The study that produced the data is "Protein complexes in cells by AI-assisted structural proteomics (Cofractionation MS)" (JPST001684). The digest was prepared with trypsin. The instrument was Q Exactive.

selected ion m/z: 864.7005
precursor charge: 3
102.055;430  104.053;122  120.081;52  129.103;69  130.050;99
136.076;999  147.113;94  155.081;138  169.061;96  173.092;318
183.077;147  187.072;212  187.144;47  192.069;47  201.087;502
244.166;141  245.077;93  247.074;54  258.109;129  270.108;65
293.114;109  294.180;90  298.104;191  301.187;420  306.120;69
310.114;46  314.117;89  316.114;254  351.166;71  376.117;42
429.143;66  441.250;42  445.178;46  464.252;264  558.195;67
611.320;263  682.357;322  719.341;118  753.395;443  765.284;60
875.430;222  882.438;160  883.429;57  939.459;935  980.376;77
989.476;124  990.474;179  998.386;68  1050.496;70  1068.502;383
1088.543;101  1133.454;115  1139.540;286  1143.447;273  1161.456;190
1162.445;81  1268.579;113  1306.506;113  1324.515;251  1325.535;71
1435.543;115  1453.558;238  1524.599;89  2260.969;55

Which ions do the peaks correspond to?
147.113 [y1 +K], 244.166 [y2 +P], 301.187 [y3 +G], 464.252 [y4 +Y], 611.320 [y5 +F], 682.357 [y6 +A], 753.395 [y7 +A], 882.438 [y8 +E], 939.459 [y9 +G], 1068.502 [y10 +E], 1139.540 [y11 +A], 1268.579 [y12 +E], 2260.969 [y20], 201.087 [b2 +EA], 998.386 [b9], 1161.456 [b10 +Y], 1324.515 [b11 +Y], 1453.558 [b12 +E], 1524.599 [b13 +A], 129.103 [y1-18], 1050.496 [y10-18], 183.077 [b2-18], 314.117 [b3-18], 429.143 [b4-18], 980.376 [b9-18], 1143.447 [b10-18], 1306.506 [b11-18], 1435.543 [b12-18], 102.055 [a1], 173.092 [a2], 1133.454 [a10], 155.081 [GP internal], 169.061 [EG-18 internal], 187.072 [EG internal], 245.077 [DE internal], 247.074 [MD internal], 258.109 [AEG internal], 293.114 [YE internal], 298.104 [EGE-18 internal], 310.114 [GHD internal], 316.114 [EGE internal], 376.117 [MDE internal], 104.053 [Imm-M], 120.081 [Imm-F], 136.076 [Imm-Y]

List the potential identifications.
EAMDEIGHDYYEAEGEAAFYGPK (confidence 0.99)

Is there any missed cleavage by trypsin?
No site was missed.

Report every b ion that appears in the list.
b2, b9, b10, b11, b12 and b13.